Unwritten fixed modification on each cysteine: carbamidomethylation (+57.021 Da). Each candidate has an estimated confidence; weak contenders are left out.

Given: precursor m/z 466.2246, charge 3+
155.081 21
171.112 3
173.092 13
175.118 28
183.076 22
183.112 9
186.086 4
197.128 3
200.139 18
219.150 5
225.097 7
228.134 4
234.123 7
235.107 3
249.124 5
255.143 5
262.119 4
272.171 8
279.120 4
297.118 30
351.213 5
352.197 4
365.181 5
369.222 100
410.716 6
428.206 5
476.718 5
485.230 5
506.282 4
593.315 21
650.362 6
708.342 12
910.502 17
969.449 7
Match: EANINFDSHPPR
Match probability: 0.99
Also possible: none found
Chemical formula: C60H89N19O20; Theoretical neutral mass: 1395.6531 Da; Mass error: -0.8 ppm; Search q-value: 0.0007; Precursor neutral mass: 1395.652 Da; Order not fixed by the main ion series: E1-I4, N5-F6
Peaks accounted for:
369.222	y3
297.118	b3-H2O
175.118	y1
183.076	b2-H2O
593.315	y5
200.139	internal-NI-CO
173.092	a2
708.342	y6
272.171	y2
234.123	internal-NF-CO
225.097	internal-SH
969.449	y8
351.213	y3-H2O
476.718	y8-NH3++
255.143	y2-NH3
485.230	y8++
428.206	b4
506.282	y4
186.086	internal-AN
352.197	y3-NH3
262.119	internal-NF
228.134	internal-NI

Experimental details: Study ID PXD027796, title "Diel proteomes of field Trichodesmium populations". Sample details: organism: Trichodesmium; material: colonies of mixed morphology; setting: open ocean surface, subtropical Atlantic; extract: SDS protein extract, tryptic digest. Proteolysis was carried out with trypsin. These spectra were measured on Q Exactive HF.